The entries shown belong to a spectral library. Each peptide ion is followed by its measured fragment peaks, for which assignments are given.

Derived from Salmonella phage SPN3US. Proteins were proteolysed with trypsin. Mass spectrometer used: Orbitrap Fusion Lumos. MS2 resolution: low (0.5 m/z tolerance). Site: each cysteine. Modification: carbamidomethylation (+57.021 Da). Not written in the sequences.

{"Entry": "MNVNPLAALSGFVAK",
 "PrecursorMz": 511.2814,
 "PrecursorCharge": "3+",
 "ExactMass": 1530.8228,
 "mz": [120.16, 136.14, 169.23, 185.17, 197.20, 201.16, 213.16, 215.29, 246.16, 284.21, 299.20, 311.25, 312.23, 321.31, 325.23, 327.16, 341.28, 370.42, 380.17, 390.23, 394.22, 395.22, 396.20, 397.23, 398.27, 412.19, 440.19, 459.18, 466.25, 483.24, 493.22, 494.16, 521.28, 556.22, 608.28, 721.36, 779.32, 792.39, 825.32, 863.42],
 "rel_int": [51, 27, 33, 26, 33, 25, 32, 28, 28, 34, 38, 28, 30, 31, 28, 36, 28, 42, 26, 36, 26, 34, 30, 30, 96, 64, 51, 72, 41, 81, 76, 65, 35, 54, 100, 39, 27, 39, 26, 56],
 "label": ["imm(F)", "", "", "", "", "y2-NH3", "", "", "b2", "", "y3-H2O", "", "", "", "", "", "", "", "", "", "", "", "", "y8++ or b8-H2O++", "", "", "", "b4", "", "", "", "", "y5", "b5", "y6", "y7", "", "y8", "", "y9"]}
Estimated probability: 0.99

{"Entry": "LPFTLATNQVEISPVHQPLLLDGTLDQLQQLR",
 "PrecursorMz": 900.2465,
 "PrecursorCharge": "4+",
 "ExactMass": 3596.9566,
 "mz": [175.20, 201.20, 229.20, 274.18, 288.34, 289.18, 342.27, 402.29, 416.33, 452.24, 459.31, 487.23, 493.99, 502.30, 503.35, 543.46, 544.35, 545.32, 558.10, 572.34, 616.38, 643.38, 657.42, 729.92, 779.44, 785.44, 786.43, 793.38, 883.49, 908.51, 938.63, 986.52, 1007.51, 1013.47, 1043.76, 1100.53, 1170.51, 1171.56, 1214.55, 1298.52],
 "rel_int": [46, 38, 63, 21, 37, 34, 40, 32, 38, 19, 26, 19, 24, 23, 63, 18, 78, 17, 22, 17, 33, 21, 46, 19, 50, 45, 17, 21, 17, 100, 38, 33, 77, 35, 42, 27, 65, 21, 17, 29],
 "label": ["y1", "", "", "", "y2", "", "", "", "y3", "", "b4", "", "b9++", "", "", "b10++", "y4", "y4 13C", "y9++", "b5", "", "b6", "y5", "", "", "y6", "y6 13C", "", "y7-NH3", "", "b17++", "b9", "", "y8", "b19++", "b20++", "", "", "b11 or b22++", ""]}
Estimated probability: 0.99

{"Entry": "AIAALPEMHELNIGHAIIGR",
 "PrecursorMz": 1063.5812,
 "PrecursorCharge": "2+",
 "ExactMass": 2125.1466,
 "mz": [157.10, 175.05, 185.13, 230.08, 232.12, 256.11, 257.13, 284.14, 299.18, 327.18, 328.18, 345.20, 369.13, 370.17, 395.23, 412.25, 440.21, 441.26, 458.24, 469.21, 529.25, 665.47, 666.30, 723.37, 724.42, 731.38, 835.45, 836.32, 844.25, 845.07, 901.01, 936.49, 950.47, 951.36, 971.82, 1192.48, 1193.48, 1330.51, 1686.67, 1687.73],
 "rel_int": [17, 11, 23, 17, 14, 79, 11, 8, 23, 100, 19, 11, 8, 11, 9, 12, 12, 8, 9, 9, 10, 11, 13, 19, 14, 9, 8, 13, 83, 9, 21, 8, 12, 9, 9, 11, 11, 11, 8, 16],
 "label": ["a2", "y1", "b2", "", "y2", "b3", "", "", "a4", "b4", "", "y3", "", "", "", "a5", "b5", "", "y4", "", "y5", "y12++", "y6 or b7", "y7", "", "y13++ or b14++", "", "y8", "y15++", "", "", "y17++", "y9", "y9 13C", "", "y11", "", "", "y15", ""]}
Estimated probability: 0.99

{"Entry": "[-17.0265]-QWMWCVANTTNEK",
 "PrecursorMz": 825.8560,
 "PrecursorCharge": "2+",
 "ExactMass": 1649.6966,
 "mz": [104.06, 110.10, 129.15, 130.09, 159.06, 160.07, 175.14, 183.15, 187.15, 199.11, 227.16, 228.14, 251.17, 290.17, 298.17, 318.15, 326.12, 327.17, 328.20, 339.21, 412.13, 429.14, 430.12, 440.27, 491.20, 592.21, 612.17, 614.20, 615.19, 616.15, 685.29, 706.27, 713.32, 777.28, 778.31, 798.40, 876.33, 877.38, 1036.32, 1037.32],
 "rel_int": [26, 18, 17, 19, 100, 14, 22, 21, 14, 15, 18, 16, 17, 16, 17, 17, 17, 20, 16, 16, 14, 37, 19, 15, 18, 19, 16, 20, 26, 18, 17, 19, 35, 44, 31, 14, 23, 24, 24, 30],
 "label": ["imm(M)", "", "", "", "imm(W)", "", "", "", "", "", "", "", "", "", "b2", "", "", "", "", "", "b3-NH3", "b3", "", "", "y4", "y5", "y10++", "", "b4", "", "", "y6", "", "y7", "", "", "y8", "", "y9", ""]}
Estimated probability: 0.99